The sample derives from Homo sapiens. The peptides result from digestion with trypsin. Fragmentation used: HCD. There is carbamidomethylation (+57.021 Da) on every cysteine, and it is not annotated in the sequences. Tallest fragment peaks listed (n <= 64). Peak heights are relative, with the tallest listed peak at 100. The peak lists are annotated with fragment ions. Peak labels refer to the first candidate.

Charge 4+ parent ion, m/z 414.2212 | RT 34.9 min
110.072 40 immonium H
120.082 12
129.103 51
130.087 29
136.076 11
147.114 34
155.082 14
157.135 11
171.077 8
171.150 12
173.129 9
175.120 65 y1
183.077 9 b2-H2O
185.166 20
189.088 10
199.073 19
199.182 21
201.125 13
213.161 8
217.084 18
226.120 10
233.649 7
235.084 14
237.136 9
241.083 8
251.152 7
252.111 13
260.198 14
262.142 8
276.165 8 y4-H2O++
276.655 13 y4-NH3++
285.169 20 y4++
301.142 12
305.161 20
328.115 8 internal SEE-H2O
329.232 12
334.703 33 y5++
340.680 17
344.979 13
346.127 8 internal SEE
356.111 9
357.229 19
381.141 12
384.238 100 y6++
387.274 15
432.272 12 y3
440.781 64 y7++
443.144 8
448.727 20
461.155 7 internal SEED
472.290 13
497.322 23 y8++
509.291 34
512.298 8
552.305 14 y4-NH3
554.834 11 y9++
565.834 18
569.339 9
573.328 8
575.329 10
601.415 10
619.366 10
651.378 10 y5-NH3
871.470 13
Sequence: EASEEDLLVVHTRR, very high
Elemental formula: C69H116N22O25
Calculated monoisotopic mass: 1652.8482 Da
Precursor mass error: +4.5 ppm
Explained intensity: 40%
Species: Homo sapiens
Neutral mass: 1652.856 Da